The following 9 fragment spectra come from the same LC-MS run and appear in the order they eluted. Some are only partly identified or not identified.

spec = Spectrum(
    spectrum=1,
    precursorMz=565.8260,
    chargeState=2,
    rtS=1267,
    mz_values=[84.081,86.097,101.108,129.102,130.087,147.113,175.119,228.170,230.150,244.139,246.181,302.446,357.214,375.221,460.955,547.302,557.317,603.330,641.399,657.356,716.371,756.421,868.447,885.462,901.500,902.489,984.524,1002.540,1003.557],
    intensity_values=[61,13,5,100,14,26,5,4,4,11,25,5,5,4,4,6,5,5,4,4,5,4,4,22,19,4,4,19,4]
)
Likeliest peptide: KTGLQEVEVK, probability 99%
Annotation: 129.102 y1-H2O, 84.081 imm(K-NH3), 147.113 y1, 246.181 y2, 885.462 b8, 901.500 y8, 1002.540 y9, 130.087 y1-NH3, 86.097 imm(L/I), 101.108 a1, 603.330 y5, 357.214 y3-H2O, 557.317 p-NH3 2+, 984.524 b9, 868.447 b8-NH3, 657.356 b6, 375.221 y3, 756.421 b7, 228.170 y2-H2O, 230.150 b2

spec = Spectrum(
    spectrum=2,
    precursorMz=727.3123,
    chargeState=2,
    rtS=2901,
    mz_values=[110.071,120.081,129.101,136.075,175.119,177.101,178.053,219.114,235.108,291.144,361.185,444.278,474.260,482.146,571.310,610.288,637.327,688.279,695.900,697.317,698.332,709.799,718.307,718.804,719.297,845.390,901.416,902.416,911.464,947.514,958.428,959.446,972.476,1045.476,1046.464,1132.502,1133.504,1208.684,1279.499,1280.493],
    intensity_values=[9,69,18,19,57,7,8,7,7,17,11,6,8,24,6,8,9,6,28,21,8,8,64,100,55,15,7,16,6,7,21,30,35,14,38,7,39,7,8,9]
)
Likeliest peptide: QSEDSTFYLGER, carrying a sodium ion in place of a proton (+21.982 Da) at an undetermined site, probability 40%
Annotation: 718.804 p-NH3 2+, 120.081 imm(F), 718.307 p-H2O 2+, 175.119 y1, 972.476 y8, 482.146 b4, 136.075 imm(Y), 361.185 y3, 637.327 y5, 1280.493 b11 M+1, 474.260 y4, 1279.499 b11

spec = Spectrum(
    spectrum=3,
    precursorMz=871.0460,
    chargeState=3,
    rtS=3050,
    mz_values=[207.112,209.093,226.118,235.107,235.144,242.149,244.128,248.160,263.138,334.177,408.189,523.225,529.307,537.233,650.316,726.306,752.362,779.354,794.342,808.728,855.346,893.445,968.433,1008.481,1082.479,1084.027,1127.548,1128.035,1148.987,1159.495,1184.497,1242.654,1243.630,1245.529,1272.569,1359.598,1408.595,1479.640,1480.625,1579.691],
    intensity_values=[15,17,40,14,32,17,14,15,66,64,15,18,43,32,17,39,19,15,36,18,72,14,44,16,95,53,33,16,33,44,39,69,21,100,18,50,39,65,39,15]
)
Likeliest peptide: DKATFGC[Carbamidomethyl]HDGYSLD[Dehydrated]GPEEIEC[Carbamidomethyl]TK, probability 55%; or DKATFGC[Carbamidomethyl]HDGYSLDGPE[Dehydrated]EIEC[Carbamidomethyl]TK, probability 30%
Annotation for the leading candidate: 1359.598 y12, 1159.495 y10, 226.118 b2-H2O, 1184.497 y21 2+, 1148.987 y20 2+, 537.233 y4, 523.225 y9-NH3 2+, 1272.569 y11, 650.316 y5, 779.354 y6, 408.189 y3, 1579.691 y14, 248.160 y2, 244.128 b2

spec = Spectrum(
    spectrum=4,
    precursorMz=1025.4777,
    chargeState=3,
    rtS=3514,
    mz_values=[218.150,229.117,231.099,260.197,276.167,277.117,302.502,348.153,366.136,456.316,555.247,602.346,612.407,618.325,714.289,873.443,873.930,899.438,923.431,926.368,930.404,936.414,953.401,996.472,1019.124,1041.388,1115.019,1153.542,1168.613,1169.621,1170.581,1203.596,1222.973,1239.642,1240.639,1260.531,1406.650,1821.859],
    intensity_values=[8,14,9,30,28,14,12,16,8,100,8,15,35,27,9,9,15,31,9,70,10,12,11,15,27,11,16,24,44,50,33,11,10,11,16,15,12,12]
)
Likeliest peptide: Q[Deamidated]ALEEFQKEVSSC[Carbamidomethyl]HC[Carbamidomethyl]APC[Carbamidomethyl]QGNGVPVLK via the M+1 peak, probability 55%
Annotation: 456.316 y4, 1169.621 y11 M+1, 1168.613 y11, 612.407 y6, 260.197 y2, 1019.124 p-H2O 3+, 1240.639 y12 M+1, 1203.596 b10, 953.401 b16 2+, 1239.642 y12

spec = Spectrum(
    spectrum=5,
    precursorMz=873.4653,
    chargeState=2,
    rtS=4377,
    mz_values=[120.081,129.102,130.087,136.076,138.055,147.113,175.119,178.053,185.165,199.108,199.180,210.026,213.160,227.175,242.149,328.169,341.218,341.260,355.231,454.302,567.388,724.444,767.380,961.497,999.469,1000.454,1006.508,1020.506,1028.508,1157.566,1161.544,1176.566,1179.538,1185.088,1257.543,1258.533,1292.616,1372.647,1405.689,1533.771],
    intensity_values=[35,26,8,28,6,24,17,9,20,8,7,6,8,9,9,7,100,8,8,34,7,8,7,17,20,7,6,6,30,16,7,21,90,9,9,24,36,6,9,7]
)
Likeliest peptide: IVQILPWEQNEQVK and a sodium ion in place of a proton (+21.982 Da), position not fixed by the fragments, probability 40%
Annotation: 341.218 b3, 1179.538 y9, 1292.616 y10, 454.302 b4, 129.102 y1-H2O, 147.113 y1, 185.165 a2, 242.149 int(QI), 1405.689 y11, 227.175 int(IL), 213.160 b2, 355.231 int(QIL), 130.087 y1-NH3, 1161.544 y9-H2O, 199.180 int(IL-CO), 567.388 b5, 1533.771 y12

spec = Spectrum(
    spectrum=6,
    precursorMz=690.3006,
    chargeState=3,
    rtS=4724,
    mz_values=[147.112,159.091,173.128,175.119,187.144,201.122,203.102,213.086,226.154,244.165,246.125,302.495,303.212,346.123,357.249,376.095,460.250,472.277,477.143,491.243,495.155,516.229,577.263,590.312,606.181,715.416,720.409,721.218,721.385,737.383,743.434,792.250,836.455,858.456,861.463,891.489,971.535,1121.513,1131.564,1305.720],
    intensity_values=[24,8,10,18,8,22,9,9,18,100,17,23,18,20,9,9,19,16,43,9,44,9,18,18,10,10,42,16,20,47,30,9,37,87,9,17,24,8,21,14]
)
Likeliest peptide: C[Pyro-carbamidomethyl]SYTEDAQC[Carbamidomethyl]IDGTIEVPK, probability 40%
Annotation: 244.165 y2, 858.456 y8, 495.155 b4, 477.143 b4-H2O, 743.434 y7, 147.112 y1, 971.535 y9, 1131.564 y10, 346.123 int(TED), 226.154 y2-H2O, 472.277 y4, 721.218 b6-H2O, 606.181 b5-H2O, 376.095 b3-H2O, 792.250 b7-H2O

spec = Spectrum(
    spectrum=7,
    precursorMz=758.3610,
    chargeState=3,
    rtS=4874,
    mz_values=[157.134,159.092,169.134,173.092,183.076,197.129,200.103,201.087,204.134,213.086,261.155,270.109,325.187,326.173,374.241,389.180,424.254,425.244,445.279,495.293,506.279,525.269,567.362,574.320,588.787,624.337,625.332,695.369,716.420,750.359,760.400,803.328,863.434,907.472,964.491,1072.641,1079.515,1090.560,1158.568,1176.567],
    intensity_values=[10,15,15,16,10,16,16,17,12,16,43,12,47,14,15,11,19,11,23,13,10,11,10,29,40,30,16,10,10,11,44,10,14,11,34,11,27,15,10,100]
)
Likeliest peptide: AQPVQ[Deamidated]VAEGSEPDGFWEALGGK, probability 70%; or AQ[Deamidated]PVQVAEGSEPDGFWEALGGK, probability 25%
Annotation for the leading candidate: 1176.567 y11, 325.187 int(QPV), 760.400 y7, 261.155 y3, 588.787 y11 2+, 964.491 y9, 624.337 b6, 574.320 y6, 1079.515 y10, 445.279 y5, 201.087 int(AE), 173.092 int(AE-CO), 213.086 int(PD), 200.103 b2, 197.129 int(PV), 159.092 imm(W), 169.134 int(PV-CO), 374.241 y4, 863.434 b9-H2O, 326.173 int(PVQ[Deamidated]), 270.109 int(PDG), 204.134 y2, 525.269 b5, 907.472 y8, 695.369 b7, 1158.568 y11-H2O, 183.076 b2-NH3

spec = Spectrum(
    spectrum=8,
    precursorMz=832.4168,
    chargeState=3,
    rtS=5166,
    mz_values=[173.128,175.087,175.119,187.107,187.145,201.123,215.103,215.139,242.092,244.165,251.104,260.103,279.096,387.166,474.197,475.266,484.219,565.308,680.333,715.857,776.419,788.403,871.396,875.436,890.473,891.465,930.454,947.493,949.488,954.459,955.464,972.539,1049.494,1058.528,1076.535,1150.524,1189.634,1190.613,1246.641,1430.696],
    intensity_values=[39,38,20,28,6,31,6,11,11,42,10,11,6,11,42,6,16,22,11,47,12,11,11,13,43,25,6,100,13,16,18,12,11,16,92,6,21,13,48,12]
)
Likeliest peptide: none found

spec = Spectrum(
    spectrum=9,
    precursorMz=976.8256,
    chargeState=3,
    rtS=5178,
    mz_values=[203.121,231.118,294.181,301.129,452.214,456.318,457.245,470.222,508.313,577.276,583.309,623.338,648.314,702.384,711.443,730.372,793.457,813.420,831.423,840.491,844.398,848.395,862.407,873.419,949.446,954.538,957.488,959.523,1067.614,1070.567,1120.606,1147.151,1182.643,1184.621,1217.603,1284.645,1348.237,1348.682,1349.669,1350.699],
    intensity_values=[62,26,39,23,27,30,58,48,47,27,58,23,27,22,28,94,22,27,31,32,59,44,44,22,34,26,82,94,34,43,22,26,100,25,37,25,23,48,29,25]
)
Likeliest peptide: GLIKDALENIDPATQMM[Oxidation]ILNC[Carbamidomethyl]IYFK via the M+1 peak, probability 85%; or GLIKDALENIDPATQ[Deamidated]MM[Oxidation]ILNC[Carbamidomethyl]IYFK, probability 5%
Annotation for the leading candidate: 1182.643 b11, 730.372 y5, 957.488 y7, 844.398 y6, 457.245 y3, 583.309 b11-NH3 2+, 1070.567 y8, 294.181 y2, 1217.603 y9, 1067.614 b10, 840.491 b8, 711.443 b7, 954.538 b9, 1284.645 y10-CH4SO, 873.419 y14 2+

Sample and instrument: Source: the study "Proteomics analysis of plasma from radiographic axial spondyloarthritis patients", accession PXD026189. Sample from Homo sapiens. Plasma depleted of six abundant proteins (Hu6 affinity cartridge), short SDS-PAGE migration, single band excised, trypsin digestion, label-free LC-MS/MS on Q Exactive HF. Experimental condition: material: depleted plasma; treatment: adalimumab; clinical group: axial spondyloarthritis, non-responder. The protease here was trypsin. The spectra were recorded on Q Exactive HF.